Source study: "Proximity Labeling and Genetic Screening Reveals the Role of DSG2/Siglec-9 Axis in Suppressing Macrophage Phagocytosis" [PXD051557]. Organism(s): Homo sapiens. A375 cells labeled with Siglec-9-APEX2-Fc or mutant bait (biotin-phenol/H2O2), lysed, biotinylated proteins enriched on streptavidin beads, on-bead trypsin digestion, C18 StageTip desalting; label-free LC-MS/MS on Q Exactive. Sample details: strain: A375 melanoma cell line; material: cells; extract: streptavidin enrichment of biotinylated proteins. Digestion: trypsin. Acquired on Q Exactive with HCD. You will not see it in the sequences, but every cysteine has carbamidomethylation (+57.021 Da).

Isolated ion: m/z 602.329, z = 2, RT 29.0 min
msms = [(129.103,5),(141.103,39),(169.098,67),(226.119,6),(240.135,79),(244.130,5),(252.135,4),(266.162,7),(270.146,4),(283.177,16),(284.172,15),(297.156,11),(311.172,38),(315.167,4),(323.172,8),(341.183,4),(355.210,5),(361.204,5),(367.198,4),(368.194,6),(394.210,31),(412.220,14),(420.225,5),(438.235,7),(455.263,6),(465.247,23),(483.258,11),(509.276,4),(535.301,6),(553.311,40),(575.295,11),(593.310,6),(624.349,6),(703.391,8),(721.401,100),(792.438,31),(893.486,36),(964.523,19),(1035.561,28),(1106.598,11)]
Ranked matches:
* PAAATAPAPTAHK - firm
Molecular formula: C53H86N16O16
Theoretical neutral mass: 1202.6408 Da
Matched intensity: 95%
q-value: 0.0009
Organism: Homo sapiens
Observed mass: 1202.643 Da
Residues whose order the peaks leave open: P9-T10, H12-K13
Fragment ions:
  129.103 y1-H2O
  141.103 a2
  169.098 b2
  226.119 internal AAT-H2O
  240.135 b3
  244.130 internal AAT
  252.135 internal TAP-H2O
  266.162 y2-H2O
  270.146 internal TAP
  283.177 a4
  284.172 y2
  311.172 b4
  315.167 internal AAAT
  341.183 internal ATAP
  355.210 y3
  361.204 y7++
  367.198 internal PAPT
  394.210 b5-H2O
  412.220 b5
  438.235 internal PAPTA
  455.263 a6
  465.247 b6-H2O
  483.258 b6
  509.276 y11-H2O++
  535.301 y5-H2O
  553.311 y5
  575.295 internal PAPTAH
  624.349 y6
  703.391 y7-H2O
  721.401 y7
  792.438 y8
  893.486 y9
  964.523 y10
  1035.561 y11
  1106.598 y12